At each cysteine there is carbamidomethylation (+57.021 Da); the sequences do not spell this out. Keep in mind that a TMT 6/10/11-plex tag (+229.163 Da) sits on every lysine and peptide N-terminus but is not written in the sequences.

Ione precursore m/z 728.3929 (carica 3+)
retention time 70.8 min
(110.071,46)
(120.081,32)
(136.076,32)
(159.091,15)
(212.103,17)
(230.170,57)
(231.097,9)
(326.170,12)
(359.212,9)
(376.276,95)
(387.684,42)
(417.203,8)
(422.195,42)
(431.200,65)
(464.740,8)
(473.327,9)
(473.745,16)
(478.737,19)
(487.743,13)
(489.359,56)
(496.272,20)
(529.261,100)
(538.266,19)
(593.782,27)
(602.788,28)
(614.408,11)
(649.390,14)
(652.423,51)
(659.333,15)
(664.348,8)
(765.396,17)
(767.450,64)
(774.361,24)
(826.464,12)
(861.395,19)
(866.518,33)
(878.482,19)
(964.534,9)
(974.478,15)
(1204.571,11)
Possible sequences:
1) EHYDSLTELVDYLK (prob. 0.99)
Mods: only the fixed ones
Theoretical neutral mass: 2182.1563 Da
Mass error: +0.2 ppm
Matched intensity: 82%
Cleavages seen: 13 of 13
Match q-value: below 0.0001
Protein: Metalloreductase STEAP4 (Steap4, Q923B6)
Protein positions: 84-97
Taxon: Mus musculus
Measured neutral mass: 2182.157 Da
Fragment assignments:
110.071: Imm-H
136.076: Imm-Y
230.170: cleaved tag
231.097: int. TE
359.212: b1
376.276: y1
387.684: b4 2+
422.195: b5-H2O 2+
431.200: b5 2+
478.737: b6-H2O 2+
487.743: b6 2+
489.359: y2
496.272: b2
529.261: b7-H2O 2+
538.266: b7 2+
593.782: b8-H2O 2+
602.788: b8 2+
652.423: y3
659.333: b3
767.450: y4
774.361: b4
861.395: b5
866.518: y5
974.478: b6
1204.571: b8

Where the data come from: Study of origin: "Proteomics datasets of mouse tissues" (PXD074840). In terms of species, the sample is from Mus musculus. Conditions of this sample: strain: C57BL/6N; sex: male and female mixed in TMT set. Proteins were cut into peptides with trypsin. Instrument and fragmentation method: Orbitrap Exploris 240, HCD.